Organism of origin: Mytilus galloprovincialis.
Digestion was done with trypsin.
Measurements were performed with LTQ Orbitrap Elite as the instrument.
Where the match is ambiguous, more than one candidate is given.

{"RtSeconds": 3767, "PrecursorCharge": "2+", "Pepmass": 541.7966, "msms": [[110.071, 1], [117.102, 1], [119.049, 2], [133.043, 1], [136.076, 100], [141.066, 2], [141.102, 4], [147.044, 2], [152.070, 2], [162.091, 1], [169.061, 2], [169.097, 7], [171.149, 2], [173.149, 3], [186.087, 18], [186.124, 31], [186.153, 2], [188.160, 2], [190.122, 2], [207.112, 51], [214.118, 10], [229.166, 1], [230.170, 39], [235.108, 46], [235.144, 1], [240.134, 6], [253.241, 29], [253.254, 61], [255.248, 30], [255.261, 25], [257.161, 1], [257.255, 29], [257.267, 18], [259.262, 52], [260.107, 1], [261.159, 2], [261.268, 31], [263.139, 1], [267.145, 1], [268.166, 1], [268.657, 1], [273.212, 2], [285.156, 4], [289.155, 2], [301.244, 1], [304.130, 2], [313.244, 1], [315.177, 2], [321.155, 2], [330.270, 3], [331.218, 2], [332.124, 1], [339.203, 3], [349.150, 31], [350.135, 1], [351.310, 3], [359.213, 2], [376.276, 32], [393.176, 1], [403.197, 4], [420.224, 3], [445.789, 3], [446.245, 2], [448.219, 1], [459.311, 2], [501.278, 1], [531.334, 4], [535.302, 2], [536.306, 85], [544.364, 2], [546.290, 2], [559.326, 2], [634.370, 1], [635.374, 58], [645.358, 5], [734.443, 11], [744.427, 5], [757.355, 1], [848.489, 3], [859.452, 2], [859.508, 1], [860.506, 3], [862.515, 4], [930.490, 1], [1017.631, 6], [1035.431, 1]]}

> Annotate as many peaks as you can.
376.276: y1 +K[+229.1629] | 536.306: y2 +C[+57.0215] | 635.374: y3 +V | 734.443: y4 +V | 848.489: y5 +N | 235.108: b2 +YA | 349.150: b3 +N | 448.219: b4 +V | 359.213: y4-NH3²⁺ | 332.124: b3-NH3 | 207.112: a2 | 321.155: a3 | 420.224: a4 | 186.087: int AN | 186.124: int NV-CO | 214.118: int NV | 260.107: int VC[+57.0215] | 285.156: int ANV | 133.043: Imm-C(cam) | 136.076: Imm-Y | 230.170: intact tag

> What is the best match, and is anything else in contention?
1) YANVVC[+57.0215]K[+229.1629] - fairly confident

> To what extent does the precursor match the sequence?
Error -0.6 ppm vs. calculated m/z 541.7969.